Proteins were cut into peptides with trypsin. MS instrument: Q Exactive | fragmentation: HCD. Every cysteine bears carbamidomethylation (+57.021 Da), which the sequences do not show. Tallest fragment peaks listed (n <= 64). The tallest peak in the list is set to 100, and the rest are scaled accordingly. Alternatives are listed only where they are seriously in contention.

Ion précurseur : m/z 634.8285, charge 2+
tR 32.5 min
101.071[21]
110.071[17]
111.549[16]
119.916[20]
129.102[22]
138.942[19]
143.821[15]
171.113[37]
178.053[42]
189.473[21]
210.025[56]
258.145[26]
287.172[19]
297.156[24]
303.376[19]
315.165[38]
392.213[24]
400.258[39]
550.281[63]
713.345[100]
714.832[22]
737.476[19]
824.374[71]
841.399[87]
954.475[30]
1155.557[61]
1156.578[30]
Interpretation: IGSGIQYGTGTSK
Chance of being right: 0.99
Mods: none | Chemical formula: C54H89N15O20 | Precursor mass error: +1.3 ppm | Intensity explained: 65% | Bond coverage: 8 of 12 | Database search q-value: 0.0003 | Residues whose order the peaks leave open: G8-T9, G10-K13
Annotation:
m/z 392.213: y4
m/z 550.281: y6
m/z 713.345: y7
m/z 841.399: y8
m/z 954.475: y9
m/z 1155.557: y12
m/z 171.113: b2
m/z 258.145: b3
m/z 315.165: b4
m/z 129.102: y1-H2O
m/z 824.374: y8-NH3
m/z 297.156: b4-H2O
m/z 287.172: a4
m/z 101.071: immonium Q